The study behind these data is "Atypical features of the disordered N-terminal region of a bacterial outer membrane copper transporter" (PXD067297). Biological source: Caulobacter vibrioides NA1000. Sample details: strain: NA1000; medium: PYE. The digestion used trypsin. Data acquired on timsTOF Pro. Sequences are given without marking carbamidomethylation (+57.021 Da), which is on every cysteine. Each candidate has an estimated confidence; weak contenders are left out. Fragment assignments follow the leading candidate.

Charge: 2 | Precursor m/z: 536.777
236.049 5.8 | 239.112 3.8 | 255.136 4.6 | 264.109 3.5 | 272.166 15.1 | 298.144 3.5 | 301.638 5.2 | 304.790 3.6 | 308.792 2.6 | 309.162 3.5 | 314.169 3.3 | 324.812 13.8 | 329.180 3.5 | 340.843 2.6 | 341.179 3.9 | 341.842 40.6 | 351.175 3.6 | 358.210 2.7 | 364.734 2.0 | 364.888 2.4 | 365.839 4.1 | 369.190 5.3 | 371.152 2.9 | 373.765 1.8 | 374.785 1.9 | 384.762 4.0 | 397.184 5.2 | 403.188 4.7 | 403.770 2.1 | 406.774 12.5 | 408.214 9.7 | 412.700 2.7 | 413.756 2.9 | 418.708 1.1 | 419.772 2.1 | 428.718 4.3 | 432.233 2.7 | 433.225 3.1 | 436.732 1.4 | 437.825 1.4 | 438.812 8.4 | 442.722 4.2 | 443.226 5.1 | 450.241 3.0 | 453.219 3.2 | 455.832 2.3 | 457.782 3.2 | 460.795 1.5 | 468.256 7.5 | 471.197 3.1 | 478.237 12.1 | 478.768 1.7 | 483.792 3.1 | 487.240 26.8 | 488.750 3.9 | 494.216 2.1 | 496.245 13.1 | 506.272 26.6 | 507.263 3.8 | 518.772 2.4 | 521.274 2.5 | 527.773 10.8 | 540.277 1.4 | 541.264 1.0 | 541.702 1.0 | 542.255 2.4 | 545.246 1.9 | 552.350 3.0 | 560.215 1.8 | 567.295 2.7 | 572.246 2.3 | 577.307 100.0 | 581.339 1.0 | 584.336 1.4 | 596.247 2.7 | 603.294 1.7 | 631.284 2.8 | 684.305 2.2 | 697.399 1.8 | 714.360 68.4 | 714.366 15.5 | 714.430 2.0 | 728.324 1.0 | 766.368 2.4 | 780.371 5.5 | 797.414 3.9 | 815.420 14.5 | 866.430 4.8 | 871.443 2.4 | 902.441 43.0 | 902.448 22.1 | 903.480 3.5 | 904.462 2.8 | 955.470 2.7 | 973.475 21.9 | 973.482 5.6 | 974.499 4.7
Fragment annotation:
mz,ion
272.166,y2
506.272,y4
577.307,y5
714.366,y6
815.420,y7
408.214,y7++
902.448,y8
973.482,y9
487.240,y9++
496.245,b5
567.295,b6
797.414,y7-H2O
442.722,y8-H2O++
955.470,y9-H2O
341.179,b4-H2O
478.237,b5-H2O
468.256,a5
527.773,p-H2O++
239.112,int. TH
397.184,int. ASTH
Best candidate: VASTHAYAPR
Assignment confidence: 99%
PTMs: none | Formula: C47H73N15O14 | Theoretical neutral mass: 1071.5461 Da | Matched intensity: 43% | Bond coverage: 7 of 9 | Taxon: Caulobacter vibrioides | Observed mass: 1071.539 Da | Specificity: one end was not made by the enzyme | Stretches of unproven order: Y7-A8, P9-R10